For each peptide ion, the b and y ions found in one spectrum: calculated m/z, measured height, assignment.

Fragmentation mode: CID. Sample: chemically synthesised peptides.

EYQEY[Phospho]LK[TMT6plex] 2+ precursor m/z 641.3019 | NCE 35
293.1132 / 1% = b2; 376.2757 / 100% = y1; 421.1718 / 6% = b3; 431.2197 / 13% = y4++; 489.3598 / 98% = y2; 495.2490 / 61% = y5++; 550.2144 / 4% = b4; 576.7806 / 5% = y6++;
732.3895 / 53% = y3; 793.2440 / 10% = b5; 861.4321 / 35% = y4; 906.3281 / 15% = b6

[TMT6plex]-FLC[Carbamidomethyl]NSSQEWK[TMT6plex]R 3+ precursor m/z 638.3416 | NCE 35
359.7317 / 39% = y3++; 377.2386 / 32% = b1; 424.2530 / 4% = y4++; 488.2823 / 7% = y5++; 490.3227 / 32% = b2; 532.3768 / 14% = y2; 575.3143 / 14% = y7++; 632.3358 / 68% = y8++;
650.3533 / 18% = b3; 712.3511 / 43% = y9++; 718.4562 / 7% = y3; 764.3962 / 21% = b4; 768.8931 / 82% = y10++; 847.4988 / 7% = y4; 851.4283 / 14% = b5; 869.9530 / 100% = b10++;
938.4603 / 11% = b6; 1066.5189 / 7% = b7; 1195.5615 / 18% = b8

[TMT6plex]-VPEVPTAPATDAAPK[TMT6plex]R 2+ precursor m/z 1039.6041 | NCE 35
329.2386 / 22% = b1; 555.3340 / 28% = b3; 578.3378 / 2% = y9++; 613.8564 / 1% = y10++; 629.4296 / 9% = y3; 654.4024 / 32% = b4; 700.4667 / 3% = y4; 712.9066 / 13% = y12++;
762.4408 / 11% = y13++; 771.5038 / 59% = y5; 852.5028 / 4% = b6; 875.4885 / 100% = y15++; 886.5308 / 2% = y6; 923.5400 / 13% = b7; 952.5483 / 2% = b15++; 987.5784 / 3% = y7;
1020.5927 / 2% = b8; 1091.6299 / 1% = b9; 1155.6683 / 28% = y9; 1226.7054 / 4% = y10; 1307.7045 / 35% = b11; 1327.7532 / 2% = y11; 1378.7416 / 2% = b12; 1424.8059 / 81% = y12;
1449.7787 / 6% = b13; 1523.8743 / 13% = y13; 1652.9169 / 2% = y14; 1749.9696 / 85% = y15; 1904.0894 / 2% = b15

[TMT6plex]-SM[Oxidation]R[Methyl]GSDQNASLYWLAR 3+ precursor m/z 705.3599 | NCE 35
246.1561 / 4% = y2; 273.1634 / 1% = y4++; 317.2022 / 4% = b1; 346.1916 / 2% = b4++; 359.2401 / 7% = y3; 389.7076 / 2% = b5++; 411.2371 / 19% = y6++; 447.2211 / 100% = b6++;
454.7531 / 5% = y7++; 464.2376 / 4% = b2; 490.2716 / 3% = y8++; 511.2503 / 7% = b7++; 545.3195 / 20% = y4; 547.2931 / 5% = y9++; 568.2718 / 10% = b8++; 603.7903 / 15% = b9++;
611.3224 / 4% = y10++; 634.3544 / 5% = b3; 647.3064 / 13% = b10++; 668.8359 / 10% = y11++; 691.3759 / 29% = b4; 708.3828 / 6% = y5; 740.8626 / 3% = y13++; 778.4079 / 2% = b5;
785.3801 / 32% = b12++; 821.4669 / 32% = y6; 825.9210 / 3% = y14++; 878.4197 / 10% = b13++; 893.4348 / 2% = b6; 908.4988 / 36% = y7; 934.9618 / 17% = b14++; 970.4803 / 15% = b15++;
979.5359 / 71% = y8; 1021.4934 / 2% = b7; 1093.5789 / 9% = y9; 1206.5735 / 2% = b9; 1221.6375 / 82% = y10; 1293.6055 / 1% = b10; 1336.6644 / 1% = y11; 1406.6896 / 1% = b11

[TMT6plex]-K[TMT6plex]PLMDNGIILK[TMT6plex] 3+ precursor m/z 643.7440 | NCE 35
294.2177 / 4% = b1++; 376.2757 / 22% = y1; 386.7783 / 1% = y5++; 399.2861 / 6% = b3++; 464.8063 / 8% = b4++; 489.3598 / 35% = y2; 522.3198 / 86% = b5++; 579.3413 / 19% = b6++;
587.4281 / 15% = b1; 602.4438 / 51% = y3; 607.8520 / 39% = b7++; 623.3755 / 2% = y9++; 664.3940 / 76% = b8++; 671.9019 / 3% = y10++; 684.4809 / 2% = b2; 715.5280 / 5% = y4;
720.9361 / 48% = b9++; 772.5494 / 8% = y5; 777.4781 / 15% = b10++; 797.5649 / 1% = b3; 886.5923 / 100% = y6; 928.6054 / 1% = b4; 1001.6193 / 3% = y7; 1043.6323 / 2% = b5;
1132.6598 / 2% = y8; 1214.6968 / 1% = b7; 1327.7808 / 1% = b8; 1342.7966 / 3% = y10

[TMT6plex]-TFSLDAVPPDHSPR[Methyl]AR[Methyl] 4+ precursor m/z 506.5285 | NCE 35
331.2179 / 6% = b1; 376.2197 / 12% = y6++; 387.2159 / 12% = y10+++; 410.8949 / 12% = y11+++; 433.7332 / 24% = y7++; 449.2372 / 12% = y12+++; 478.2863 / 18% = b2; 486.9319 / 18% = y13+++;
565.3184 / 12% = b3; 580.3202 / 29% = y10++; 612.3265 / 6% = b15+++; 615.8387 / 24% = y11++; 673.3522 / 18% = y12++; 678.4024 / 12% = b4; 793.4293 / 24% = b5; 864.4664 / 100% = b6;
866.4591 / 18% = y7; 963.5119 / 29% = y8